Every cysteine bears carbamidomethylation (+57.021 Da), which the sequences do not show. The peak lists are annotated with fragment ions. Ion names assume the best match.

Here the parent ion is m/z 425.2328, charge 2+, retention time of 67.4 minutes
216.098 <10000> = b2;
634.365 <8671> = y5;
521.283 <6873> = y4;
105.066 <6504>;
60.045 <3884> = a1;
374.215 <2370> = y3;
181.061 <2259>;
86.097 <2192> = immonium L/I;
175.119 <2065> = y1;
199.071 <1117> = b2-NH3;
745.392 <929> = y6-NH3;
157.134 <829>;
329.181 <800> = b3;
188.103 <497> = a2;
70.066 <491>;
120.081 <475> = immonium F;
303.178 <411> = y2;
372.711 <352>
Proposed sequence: SQLFAQR
Chance of being right: 0.99
Elemental formula: C37H60N12O11
Mass error: +0.7 ppm
Explained intensity: 79%
Cleavages seen: 5 of 6
Protein match: Amino-acid ABC transporter-binding protein YhdW (yhdW, Q88NB5)
Residues: 201-207

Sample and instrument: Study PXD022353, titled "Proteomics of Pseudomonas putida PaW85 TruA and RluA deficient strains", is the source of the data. Taxonomy: Pseudomonas putida KT2440. Sample details: strain: PaW85 (KT2440 isogenic); material: whole cells; genotype: wild type; medium: M9 glucose + casamino acids; time: mid-log phase. Cleavage enzyme: trypsin. Instrument | LTQ Orbitrap XL.